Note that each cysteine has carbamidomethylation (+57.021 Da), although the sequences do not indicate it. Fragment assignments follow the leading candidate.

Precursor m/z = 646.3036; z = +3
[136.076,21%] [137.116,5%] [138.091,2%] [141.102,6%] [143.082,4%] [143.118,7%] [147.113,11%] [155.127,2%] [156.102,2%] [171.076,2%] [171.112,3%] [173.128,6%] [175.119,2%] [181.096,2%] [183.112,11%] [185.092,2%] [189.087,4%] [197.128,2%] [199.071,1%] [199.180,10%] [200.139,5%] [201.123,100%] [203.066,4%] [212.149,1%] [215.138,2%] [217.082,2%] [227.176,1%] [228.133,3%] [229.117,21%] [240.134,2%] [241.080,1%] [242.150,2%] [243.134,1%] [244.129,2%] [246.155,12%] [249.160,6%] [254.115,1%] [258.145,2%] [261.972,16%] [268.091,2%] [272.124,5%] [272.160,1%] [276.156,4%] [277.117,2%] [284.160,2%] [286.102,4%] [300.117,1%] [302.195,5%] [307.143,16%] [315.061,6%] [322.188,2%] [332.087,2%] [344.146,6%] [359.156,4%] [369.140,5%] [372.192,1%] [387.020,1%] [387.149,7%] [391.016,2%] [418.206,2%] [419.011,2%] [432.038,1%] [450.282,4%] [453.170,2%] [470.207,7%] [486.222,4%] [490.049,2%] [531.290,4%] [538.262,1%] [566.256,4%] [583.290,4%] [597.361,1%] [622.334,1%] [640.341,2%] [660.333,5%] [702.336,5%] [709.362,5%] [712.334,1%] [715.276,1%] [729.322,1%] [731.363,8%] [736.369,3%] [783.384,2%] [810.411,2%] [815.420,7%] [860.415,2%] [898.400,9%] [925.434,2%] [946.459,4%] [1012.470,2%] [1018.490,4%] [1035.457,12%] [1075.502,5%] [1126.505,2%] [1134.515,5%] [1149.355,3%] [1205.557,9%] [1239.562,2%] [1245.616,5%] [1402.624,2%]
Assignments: 147.113 y1 +K, 307.143 y2 +C, 470.207 y3 +Y, 583.290 y4 +I, 712.334 y5 +E, 898.400 y7 +GE, 1035.457 y8 +H, 1134.515 y9 +V, 1205.557 y10 +A, 229.117 b2 +N(+0.98)L, 344.146 b3 +D, 566.256 y4-NH3, 201.123 a2, 143.118 int. VA-CO, 171.076 int. ST-H2O, 171.112 int. VA, 189.087 int. ST, 203.066 int. DS, 215.138 int. EI-CO, 243.134 int. EI, 272.160 int. TVA, 453.170 int. HGEE, 136.076 imm Y
Best match: N(+0.98)LDSTTVAVHGEEIYCK
Chance of being right: 99%
Next best: n/a
PTMs: deamidation on N1 | Chemical formula: C82H129N21O31S | Backbone bonds with an ion: 11 of 16 | Observed mass: 1935.889 Da

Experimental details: Biological source: Homo sapiens. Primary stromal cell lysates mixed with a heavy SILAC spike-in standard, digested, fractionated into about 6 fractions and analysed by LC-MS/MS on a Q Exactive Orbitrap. The sample: material: ectopic endometriotic stromal cells; method: SILAC spike-in standard, Q Exactive LC-MS/MS. Proteins were proteolysed with trypsin. Precursor fragmentation: HCD.